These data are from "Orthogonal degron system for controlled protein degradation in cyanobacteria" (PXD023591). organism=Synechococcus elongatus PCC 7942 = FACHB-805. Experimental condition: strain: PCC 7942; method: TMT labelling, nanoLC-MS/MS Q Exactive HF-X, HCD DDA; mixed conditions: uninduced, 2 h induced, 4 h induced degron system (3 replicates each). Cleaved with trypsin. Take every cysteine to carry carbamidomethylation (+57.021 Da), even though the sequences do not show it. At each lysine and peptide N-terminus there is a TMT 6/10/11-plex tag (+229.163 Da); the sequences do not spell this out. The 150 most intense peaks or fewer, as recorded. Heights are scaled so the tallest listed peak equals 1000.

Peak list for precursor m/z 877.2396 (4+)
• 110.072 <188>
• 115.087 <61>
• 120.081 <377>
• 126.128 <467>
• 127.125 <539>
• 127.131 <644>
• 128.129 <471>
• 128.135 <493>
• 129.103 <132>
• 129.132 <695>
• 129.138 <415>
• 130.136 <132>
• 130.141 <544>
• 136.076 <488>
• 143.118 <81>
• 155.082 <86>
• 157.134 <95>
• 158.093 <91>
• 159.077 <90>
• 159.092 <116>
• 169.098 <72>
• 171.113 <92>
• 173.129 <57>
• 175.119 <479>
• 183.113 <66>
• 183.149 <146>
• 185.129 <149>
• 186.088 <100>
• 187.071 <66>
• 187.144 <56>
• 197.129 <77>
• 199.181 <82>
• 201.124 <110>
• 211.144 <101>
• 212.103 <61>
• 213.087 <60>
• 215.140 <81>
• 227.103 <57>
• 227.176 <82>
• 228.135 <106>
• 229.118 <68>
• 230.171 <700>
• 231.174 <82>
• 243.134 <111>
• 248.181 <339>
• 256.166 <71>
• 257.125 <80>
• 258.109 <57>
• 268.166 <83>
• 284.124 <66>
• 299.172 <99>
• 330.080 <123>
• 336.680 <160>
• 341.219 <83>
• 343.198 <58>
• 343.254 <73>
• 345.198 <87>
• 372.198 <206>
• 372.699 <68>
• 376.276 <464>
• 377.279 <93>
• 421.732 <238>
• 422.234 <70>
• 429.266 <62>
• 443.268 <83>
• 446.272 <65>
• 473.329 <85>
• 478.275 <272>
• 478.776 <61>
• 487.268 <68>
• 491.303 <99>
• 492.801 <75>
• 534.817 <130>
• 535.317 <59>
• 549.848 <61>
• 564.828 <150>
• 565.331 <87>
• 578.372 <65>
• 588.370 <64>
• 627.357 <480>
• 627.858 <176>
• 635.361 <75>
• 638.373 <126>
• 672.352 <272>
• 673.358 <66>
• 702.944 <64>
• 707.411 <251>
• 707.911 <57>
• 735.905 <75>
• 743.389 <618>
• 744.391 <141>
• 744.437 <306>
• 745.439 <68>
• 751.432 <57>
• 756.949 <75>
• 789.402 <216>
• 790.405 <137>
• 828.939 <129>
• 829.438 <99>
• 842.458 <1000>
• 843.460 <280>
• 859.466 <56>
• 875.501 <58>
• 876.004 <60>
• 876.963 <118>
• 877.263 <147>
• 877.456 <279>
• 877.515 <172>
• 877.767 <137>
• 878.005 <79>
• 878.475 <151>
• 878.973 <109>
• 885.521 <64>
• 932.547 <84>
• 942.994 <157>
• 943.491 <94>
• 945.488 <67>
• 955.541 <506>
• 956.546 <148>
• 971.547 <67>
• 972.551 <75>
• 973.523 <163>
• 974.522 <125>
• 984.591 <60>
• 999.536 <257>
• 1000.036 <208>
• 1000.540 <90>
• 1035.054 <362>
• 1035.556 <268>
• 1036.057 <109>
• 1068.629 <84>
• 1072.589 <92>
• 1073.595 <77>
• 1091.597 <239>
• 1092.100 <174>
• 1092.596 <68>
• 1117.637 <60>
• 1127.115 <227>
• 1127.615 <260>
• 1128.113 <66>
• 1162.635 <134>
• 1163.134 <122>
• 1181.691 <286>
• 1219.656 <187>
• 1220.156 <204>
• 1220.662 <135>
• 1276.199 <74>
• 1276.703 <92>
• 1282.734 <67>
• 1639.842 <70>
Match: AQQDAVLLNAALALEVGEQVDRLDQGISLAR
Assignment confidence: 0.99
Modified residues: only the fixed ones
Precursor mass error: +5.4 ppm
Bond coverage: 20 of 30
From protein: Anthranilate phosphoribosyltransferase (trpD, Q31LB6)
Neutral mass: 3504.929 Da
Stretches of unproven order: A1-Q2, Q3-D4, E15-V16, G17-E18, Q19-D21, Q25-I27, S28-A30
Identified fragments:
- b6, 842.458
- intact tag, 230.171
- reporter, 129.132
- reporter, 127.131
- b5, 743.389
- reporter, 130.141
- reporter, 127.125
- b7, 955.541
- reporter, 128.135
- y1, 175.119
- reporter, 128.129
- reporter, 126.128
- reporter, 129.138
- y19²⁺, 1035.054
- y7, 744.437
- b6 isotope, 843.460
- b4, 672.352
- y19²⁺ isotope, 1035.556
- y21²⁺ isotope, 1127.615
- y18²⁺, 999.536
- y20²⁺, 1091.597
- y21²⁺, 1127.115
- y18²⁺ isotope, 1000.036
- y23²⁺ isotope, 1220.156
- y23²⁺, 1219.656
- y20²⁺ isotope, 1092.100
- y17²⁺, 942.994
- y10²⁺, 564.828
- b7 isotope, 956.546
- b5 isotope, 744.391
- y23²⁺ 2nd isotope, 1220.662
- y22²⁺, 1162.635
- reporter, 130.136
- y15²⁺, 828.939
- y22²⁺ isotope, 1163.134
- y19²⁺ 2nd isotope, 1036.057
- y15²⁺ isotope, 829.438
- internal LNA, 299.172
- y17²⁺ isotope, 943.491
- y24²⁺ isotope, 1276.703
- y1-NH3, 158.093
- y18²⁺ 2nd isotope, 1000.540
- y10²⁺ isotope, 565.331
- b8, 1068.629
- internal LLN, 341.219
- intact tag isotope, 231.174
- internal NAA, 257.125
- y13²⁺, 735.905
- y9, 972.551
- y24²⁺, 1276.199
- internal AAL, 256.166
- y15-NH3, 1639.842
- y20²⁺ 2nd isotope, 1092.596
- y7 isotope, 745.439
- b4 isotope, 673.358
- y21²⁺ 2nd isotope, 1128.113
- y4, 446.272
- b2, 429.266
- y8, 859.466